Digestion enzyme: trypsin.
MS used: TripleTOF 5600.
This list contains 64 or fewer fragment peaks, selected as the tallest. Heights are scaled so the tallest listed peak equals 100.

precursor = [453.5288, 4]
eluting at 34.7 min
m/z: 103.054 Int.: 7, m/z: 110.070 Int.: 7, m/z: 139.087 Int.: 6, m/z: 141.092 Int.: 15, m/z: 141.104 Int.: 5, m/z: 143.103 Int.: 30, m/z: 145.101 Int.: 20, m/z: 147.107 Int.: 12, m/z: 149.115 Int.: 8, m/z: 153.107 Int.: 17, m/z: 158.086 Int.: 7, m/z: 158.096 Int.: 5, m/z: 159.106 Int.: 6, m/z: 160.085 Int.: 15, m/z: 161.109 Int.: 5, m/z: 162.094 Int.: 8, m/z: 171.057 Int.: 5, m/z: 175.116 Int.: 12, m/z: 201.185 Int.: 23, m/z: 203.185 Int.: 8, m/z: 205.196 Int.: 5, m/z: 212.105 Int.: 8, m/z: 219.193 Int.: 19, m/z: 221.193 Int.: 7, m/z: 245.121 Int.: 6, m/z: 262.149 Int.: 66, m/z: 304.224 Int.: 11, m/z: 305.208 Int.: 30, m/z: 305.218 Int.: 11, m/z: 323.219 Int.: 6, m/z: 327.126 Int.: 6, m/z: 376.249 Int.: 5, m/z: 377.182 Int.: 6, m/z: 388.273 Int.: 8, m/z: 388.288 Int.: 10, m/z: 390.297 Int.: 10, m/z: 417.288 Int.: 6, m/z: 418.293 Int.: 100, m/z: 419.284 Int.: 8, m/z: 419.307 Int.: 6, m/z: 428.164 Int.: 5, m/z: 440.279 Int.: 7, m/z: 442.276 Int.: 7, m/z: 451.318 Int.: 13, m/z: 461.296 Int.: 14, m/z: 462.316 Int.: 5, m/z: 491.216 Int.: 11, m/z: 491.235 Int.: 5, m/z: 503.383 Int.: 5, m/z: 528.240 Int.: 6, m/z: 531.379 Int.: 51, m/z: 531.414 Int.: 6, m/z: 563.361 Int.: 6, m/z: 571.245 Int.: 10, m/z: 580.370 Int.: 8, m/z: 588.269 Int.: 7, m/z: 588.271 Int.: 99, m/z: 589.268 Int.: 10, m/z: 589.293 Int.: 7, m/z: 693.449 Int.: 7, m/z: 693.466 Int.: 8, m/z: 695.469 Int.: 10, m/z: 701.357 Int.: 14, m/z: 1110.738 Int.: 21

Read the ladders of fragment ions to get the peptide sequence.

The 4+ precursor at m/z 453.5288 corresponds to a neutral mass of 1810.086 Da.

y ions read from the C-terminal end; the starting point is water plus a proton (19.018):
y1 175.116: +156.098 = R
y2 262.149: +87.033 = S
y3 377.182: +115.033 = D
y4 491.216: +114.034 = N
y5 588.271: +97.055 = P
y6 701.357: +113.086 = L/I
Gap between the last y ion and the whole peptide (MH+): 1109.74 = unidentified residues

Stepping through the b ions from the N-terminus, beginning from a proton (1.007):
b1 418.293: +417.286 = L/I with the terminal +304.21
b2 531.379: +113.086 = L/I
b4 1110.738: +579.359 = a gap that may be F + K(+304.21) (this step gives no order)

That gives (itraq8)-LL<gap 579.359>LPNDSR; these steps do not settle the rest. Mass does not tell L from I, so L stands for either.

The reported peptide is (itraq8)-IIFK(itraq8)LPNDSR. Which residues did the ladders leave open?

579.359 Da is FK(itraq8), whose residues add up to 579.369.
Peptide mass: 1810.093 Da (calculated).

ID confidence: firm, 99%
Interpreted peaks:
175.12 → y1
245.12 → y2-NH3
262.15 → y2
327.13 → PND internal
377.18 → y3
390.30 → a1
418.29 → b1
491.22 → y4
503.38 → a2
531.38 → b2
571.25 → y5-NH3
580.37 → FK(itraq8) internal
588.27 → y5
701.36 → y6
1110.74 → b4